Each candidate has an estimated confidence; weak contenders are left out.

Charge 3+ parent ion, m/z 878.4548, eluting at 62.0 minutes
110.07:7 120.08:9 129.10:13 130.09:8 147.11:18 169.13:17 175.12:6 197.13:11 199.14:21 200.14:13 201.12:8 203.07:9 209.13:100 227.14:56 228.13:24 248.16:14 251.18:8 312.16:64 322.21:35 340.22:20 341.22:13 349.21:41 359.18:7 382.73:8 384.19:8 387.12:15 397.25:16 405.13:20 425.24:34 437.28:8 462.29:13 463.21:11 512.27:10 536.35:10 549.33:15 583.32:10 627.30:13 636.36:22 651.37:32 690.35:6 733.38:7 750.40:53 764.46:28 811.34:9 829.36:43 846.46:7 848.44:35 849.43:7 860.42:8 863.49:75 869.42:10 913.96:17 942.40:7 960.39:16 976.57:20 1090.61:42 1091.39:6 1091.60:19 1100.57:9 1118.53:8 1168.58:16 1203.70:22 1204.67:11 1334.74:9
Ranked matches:
- [+26.0157]-ISIPVDISDSDMMLNIINSSITTK (very likely)
Mods: an acetaldehyde adduct on the N-terminus
Theoretical neutral mass: 2632.3340 Da
Bond coverage: 19 of 23
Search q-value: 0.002
Source protein: T-complex protein 1 subunit gamma (CCT3, P49368)
Species: Homo sapiens
Measured neutral mass: 2632.343 Da
Explained peaks: 209.13 is b2-H2O | 863.49 is y8 | 312.16 is internal PVD | 227.14 is b2 | 750.40 is y7 | 1090.61 is y10 | 349.21 is y3 | 322.21 is b3-H2O | 425.24 is internal IPVD | 651.37 is b6 | 764.46 is b7 | 228.13 is internal LN | 1203.70 is y11 | 636.36 is y6 | 199.14 is a2 | 976.57 is y9 | 405.13 is internal SDSD | 340.22 is b3 | 147.11 is y1 | 169.13 is internal PV-CO | 397.25 is internal SIPV | 1168.58 is b11 | 549.33 is y5 | 248.16 is y2 | 462.29 is y4 | 129.10 is y1-H2O | 200.14 is internal LN-CO | 341.22 is internal LNI | 627.30 is internal PVDISD | 197.13 is internal PV | 512.27 is internal PVDIS | 536.35 is b5 | 203.07 is internal SD | 1334.74 is y12 | 437.28 is b4 | 201.12 is internal SI | 130.09 is y1-NH3 | 359.18 is internal MLN | 846.46 is y8-NH3

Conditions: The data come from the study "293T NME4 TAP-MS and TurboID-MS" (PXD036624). Species sampled: Homo sapiens. The sample: strain: HEK293T; material: cells; treatment: bait: NME4. Proteins were cut into peptides with trypsin. Instrument used: Q Exactive HF. Fragmentation used: HCD.